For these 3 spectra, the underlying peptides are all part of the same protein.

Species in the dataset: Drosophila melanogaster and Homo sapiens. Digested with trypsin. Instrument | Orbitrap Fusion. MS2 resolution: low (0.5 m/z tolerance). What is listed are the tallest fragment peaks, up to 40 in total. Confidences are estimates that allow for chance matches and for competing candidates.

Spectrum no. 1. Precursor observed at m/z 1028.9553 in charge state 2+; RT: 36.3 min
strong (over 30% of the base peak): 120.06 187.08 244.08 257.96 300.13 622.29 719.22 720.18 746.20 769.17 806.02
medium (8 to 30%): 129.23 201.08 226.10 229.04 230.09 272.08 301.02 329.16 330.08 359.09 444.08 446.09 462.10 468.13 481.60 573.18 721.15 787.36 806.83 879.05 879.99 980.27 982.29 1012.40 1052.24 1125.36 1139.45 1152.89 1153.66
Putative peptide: LWFPC[Carbamidomethyl]VDSFADPC[Carbamidomethyl]TWR
Match confidence: 99%
Alternatives: none found
Matched peaks:
y3	462.10
y4	622.29
y5	719.22
y8	1052.24
y9	1139.45
y13(2+)	806.02
b2	300.13
a2	272.08
Imm-F	120.06
y5 13C	720.18

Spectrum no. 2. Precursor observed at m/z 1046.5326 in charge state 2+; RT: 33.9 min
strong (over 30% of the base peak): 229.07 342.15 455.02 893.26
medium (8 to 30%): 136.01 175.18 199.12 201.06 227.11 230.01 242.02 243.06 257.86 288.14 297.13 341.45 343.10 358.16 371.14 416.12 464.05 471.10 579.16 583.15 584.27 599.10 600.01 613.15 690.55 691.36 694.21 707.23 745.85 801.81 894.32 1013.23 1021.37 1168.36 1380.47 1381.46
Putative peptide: DLIIEQPDFQWQYQLR
Match confidence: 99%
Alternatives: none found
Matched peaks:
y1	175.18
y2	288.14
y3	416.12
y4	579.16
y5	707.23
y6	893.26
y7	1021.37
y8	1168.36
y10	1380.47
b2	229.07
b3	342.15
b4	455.02
b5	584.27
y11-H2O(2+)	745.85
b6-H2O	694.21
a2	201.06
Imm-Y	136.01
y6 13C	894.32
y10 13C	1381.46

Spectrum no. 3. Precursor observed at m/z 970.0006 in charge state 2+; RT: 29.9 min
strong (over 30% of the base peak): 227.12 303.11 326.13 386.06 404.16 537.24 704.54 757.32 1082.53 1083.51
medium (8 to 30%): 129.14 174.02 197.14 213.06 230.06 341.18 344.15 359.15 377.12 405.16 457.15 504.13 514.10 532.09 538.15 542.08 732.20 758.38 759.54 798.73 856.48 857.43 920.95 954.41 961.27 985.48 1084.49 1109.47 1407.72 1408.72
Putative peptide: [Acetyl]-METQPEVPEVPLRPFK
Match confidence: 99%
Alternatives: none found
Matched peaks:
y6	757.32
y7	856.48
y8	985.48
y9	1082.53
y9(2+)	542.08
y12	1407.72
y12(2+)	704.54
b1	174.02
b2	303.11
b3	404.16
b4	532.09
b8	954.41
y1-H2O	129.14
b3-H2O	386.06
b4-H2O	514.10
a4	504.13
prec-H2O(2+)	961.27
y12 13C	1408.72

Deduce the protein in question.
Transcription initiation factor TFIID subunit 2 (Taf2, Q24325, Drosophila melanogaster).

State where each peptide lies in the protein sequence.
METQPEVPEVPLRPFK (1-16), LWFPCVDSFADPCTWR (180-195), DLIIEQPDFQWQYQLR (642-657).

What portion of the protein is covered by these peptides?
Residue count: 48 covered of 1221 total (4%).